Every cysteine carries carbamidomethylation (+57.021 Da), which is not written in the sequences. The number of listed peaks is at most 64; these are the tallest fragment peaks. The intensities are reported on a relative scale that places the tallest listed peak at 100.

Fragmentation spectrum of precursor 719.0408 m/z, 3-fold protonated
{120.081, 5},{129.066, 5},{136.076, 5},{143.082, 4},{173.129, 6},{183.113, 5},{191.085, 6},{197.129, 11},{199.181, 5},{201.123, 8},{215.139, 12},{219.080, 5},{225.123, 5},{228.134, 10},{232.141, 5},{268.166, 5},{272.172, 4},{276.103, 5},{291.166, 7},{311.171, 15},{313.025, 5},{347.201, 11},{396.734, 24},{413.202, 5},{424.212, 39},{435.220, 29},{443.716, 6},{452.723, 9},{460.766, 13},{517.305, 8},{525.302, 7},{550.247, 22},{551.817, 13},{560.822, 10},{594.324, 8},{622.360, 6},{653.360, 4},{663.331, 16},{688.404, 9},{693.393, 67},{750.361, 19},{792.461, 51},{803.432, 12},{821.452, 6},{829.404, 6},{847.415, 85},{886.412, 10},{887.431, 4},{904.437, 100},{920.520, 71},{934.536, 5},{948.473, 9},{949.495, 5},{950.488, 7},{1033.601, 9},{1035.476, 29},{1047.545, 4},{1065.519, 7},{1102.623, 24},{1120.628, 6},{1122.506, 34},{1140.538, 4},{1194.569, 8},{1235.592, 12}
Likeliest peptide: VPAPSLGAVQISMGPSLDGSSGK
P(correct): 0.95
Other candidates: none close
Precursor mass error: +0.7 ppm; Share of listed intensity explained: 75%; Backbone bonds with an ion: 15 of 22; Protein match: Cyclic AMP-dependent transcription factor ATF-6 beta (ATF6B, Q99941); Residues: 213-235
Peak annotations:
129.066 GA internal
173.129 SL-CO internal
183.113 SL-H2O internal
191.085 SM-CO internal
197.129 b2
201.123 SL internal
219.080 SM internal
228.134 VQ internal
268.166 b3
276.103 SMG internal
291.166 y3
413.202 PSLD internal
424.212 y9++
435.220 y5
443.716 y10-H2O++
452.723 y10++
525.302 PSLGAV internal
550.247 y6
622.360 b7
663.331 y7
693.393 b8
750.361 y8
792.461 b9
829.404 y9-H2O
847.415 y9
887.431 y19-NH3++
904.437 y10
920.520 b10
1033.601 b11
1035.476 y11
1102.623 b12-H2O
1120.628 b12
1122.506 y12
1235.592 y13

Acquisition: Sample: Homo sapiens. These are HCD spectra.